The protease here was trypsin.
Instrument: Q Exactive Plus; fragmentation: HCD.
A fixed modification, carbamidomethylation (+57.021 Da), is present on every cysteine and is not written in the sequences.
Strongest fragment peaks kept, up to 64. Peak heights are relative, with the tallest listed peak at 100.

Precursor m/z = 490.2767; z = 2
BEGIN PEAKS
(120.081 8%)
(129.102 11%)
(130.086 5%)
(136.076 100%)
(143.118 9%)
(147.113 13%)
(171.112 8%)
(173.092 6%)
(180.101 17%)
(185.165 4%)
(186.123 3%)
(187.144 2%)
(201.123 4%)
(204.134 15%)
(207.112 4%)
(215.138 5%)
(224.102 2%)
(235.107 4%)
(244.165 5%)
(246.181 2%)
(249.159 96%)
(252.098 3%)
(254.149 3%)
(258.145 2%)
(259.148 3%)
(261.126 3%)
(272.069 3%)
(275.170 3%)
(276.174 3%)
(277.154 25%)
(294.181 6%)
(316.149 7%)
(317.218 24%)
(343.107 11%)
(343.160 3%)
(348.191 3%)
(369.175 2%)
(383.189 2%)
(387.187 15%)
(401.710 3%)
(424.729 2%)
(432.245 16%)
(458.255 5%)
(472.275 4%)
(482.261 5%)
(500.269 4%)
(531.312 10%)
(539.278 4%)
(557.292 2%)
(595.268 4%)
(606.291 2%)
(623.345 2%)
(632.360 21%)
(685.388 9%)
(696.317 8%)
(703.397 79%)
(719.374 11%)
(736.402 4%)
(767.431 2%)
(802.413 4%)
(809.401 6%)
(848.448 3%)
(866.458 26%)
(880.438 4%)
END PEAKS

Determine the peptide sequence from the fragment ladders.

Neutral precursor mass: 978.539 Da, from m/z 490.2767 at charge 2+.

Here is the y series, read from the C-terminus and starting from water plus a proton (19.018):
y1 147.113: +128.095 = K
y2 204.134: +57.021 = G
y3 317.218: +113.084 = L/I
y4 432.245: +115.027 = D
y5 531.312: +99.067 = V
y6 632.360: +101.048 = T
y7 703.397: +71.037 = A
y8 866.458: +163.061 = Y
Taking the last y ion from MH+ leaves 113.09 = L/I

b series, read from the N-terminus, starting from a proton (1.007):
b2 277.154: +276.147 = a gap that could be L/I + Y
b3 348.191: +71.037 = A

LYATVDLGK, calculated mass 978.539 Da, is the peptide that was matched. The masses do not tell L from I, so that choice is not read from the ladders.

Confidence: firm
Labelled peaks: 136.076: Imm-Y, 249.159: a2, 703.397: y7, 866.458: y8, 277.154: b2, 317.218: y3, 632.360: y6, 432.245: y4, 387.187: internal ATVD, 204.134: y2, 147.113: y1, 129.102: y1-H2O, 531.312: y5, 685.388: y7-H2O, 143.118: internal LG-CO, 171.112: internal LG, 316.149: internal TVD, 173.092: internal AT, 130.086: y1-NH3, 235.107: internal YA, 207.112: internal YA-CO, 201.123: internal TV, 848.448: y8-H2O, 348.191: b3, 186.123: y2-H2O, 424.729: y8-H2O++